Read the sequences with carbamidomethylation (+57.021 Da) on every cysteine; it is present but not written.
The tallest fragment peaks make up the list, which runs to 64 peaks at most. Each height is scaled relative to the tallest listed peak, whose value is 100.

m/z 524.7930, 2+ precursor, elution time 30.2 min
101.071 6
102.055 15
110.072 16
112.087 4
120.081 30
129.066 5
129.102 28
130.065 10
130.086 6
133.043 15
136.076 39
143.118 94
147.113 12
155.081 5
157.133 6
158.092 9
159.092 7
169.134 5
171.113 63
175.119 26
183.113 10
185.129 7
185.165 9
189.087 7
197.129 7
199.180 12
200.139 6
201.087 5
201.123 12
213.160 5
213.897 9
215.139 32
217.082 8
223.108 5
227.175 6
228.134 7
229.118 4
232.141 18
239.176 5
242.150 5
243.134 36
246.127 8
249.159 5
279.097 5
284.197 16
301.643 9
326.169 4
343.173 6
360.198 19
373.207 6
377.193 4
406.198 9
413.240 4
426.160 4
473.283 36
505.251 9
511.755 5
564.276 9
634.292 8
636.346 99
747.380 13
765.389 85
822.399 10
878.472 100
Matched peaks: y1 +R (175.12) | y2 +G (232.14) | y3 +Q (360.20) | y4 +I (473.28) | y5 +Y (636.35) | y6 +E (765.39) | y7 +L (878.47) | b2 +AV (171.11) | b3 +L (284.20) | b4 +E (413.24) | y1-NH3 (158.09) | y3-NH3 (343.17) | y6-H2O (747.38) | a2 (143.12) | int(VL-CO) (185.17) | int(VL) (213.16) | int(LE-CO) (215.14) | int(IQ) (242.15) | int(LE) (243.13) | int(LEY) (406.20) | immonium Q (101.07) | immonium E (102.06) | immonium R-NH3 (112.09) | immonium Y (136.08)
Peptide call: AVLEYIQGR - 99%
Modified residues: none
Molecular formula: C47H77N13O14
Mass error: +0.1 ppm
Bond coverage: 7 of 8
Protein's organism: Xenopus laevis
Neutral mass: 1047.571 Da
Cleavage: one end was not made by the enzyme

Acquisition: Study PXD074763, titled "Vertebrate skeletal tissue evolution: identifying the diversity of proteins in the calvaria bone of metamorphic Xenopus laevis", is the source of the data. The sample was obtained from Xenopus laevis. The study characterises the protein composition of calvaria (frontoparietal) bone from metamorphic Xenopus laevis tadpoles, to compare variation between sister proteins produced by gene duplication. Bone matrix proteins were extracted sequentially with guanidine (E1) and then EDTA (E2) and analysed by shotgun proteomics. Sample conditions: material: calvaria bone (frontoparietal); time: stage NF60 (metamorphic tadpole). The protein sample was treated with trypsin for digestion. Run on Q Exactive HF-X, fragmented with HCD.